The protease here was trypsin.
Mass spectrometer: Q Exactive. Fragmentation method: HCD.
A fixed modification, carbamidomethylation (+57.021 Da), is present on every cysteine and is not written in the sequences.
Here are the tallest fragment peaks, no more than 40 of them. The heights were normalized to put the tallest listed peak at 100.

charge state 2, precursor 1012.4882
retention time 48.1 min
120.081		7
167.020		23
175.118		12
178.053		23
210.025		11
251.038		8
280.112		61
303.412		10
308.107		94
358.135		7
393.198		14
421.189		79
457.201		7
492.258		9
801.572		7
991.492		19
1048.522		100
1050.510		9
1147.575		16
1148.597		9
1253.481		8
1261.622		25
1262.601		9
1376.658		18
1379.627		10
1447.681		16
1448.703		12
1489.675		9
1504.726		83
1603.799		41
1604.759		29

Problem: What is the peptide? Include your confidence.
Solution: CFIVGADNVGSTQMQQIR - 99%

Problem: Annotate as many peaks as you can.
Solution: 120.081 F immonium | 175.118 y1+ | 280.112 a2+ | 308.107 b2+ | 358.135 internal GADN | 393.198 a3+ | 421.189 b3+ | 991.492 y8+ | 1048.522 y9+ | 1147.575 y10+ | 1261.622 y11+ | 1376.658 y12+ | 1447.681 y13+ | 1504.726 y14+ | 1603.799 y15+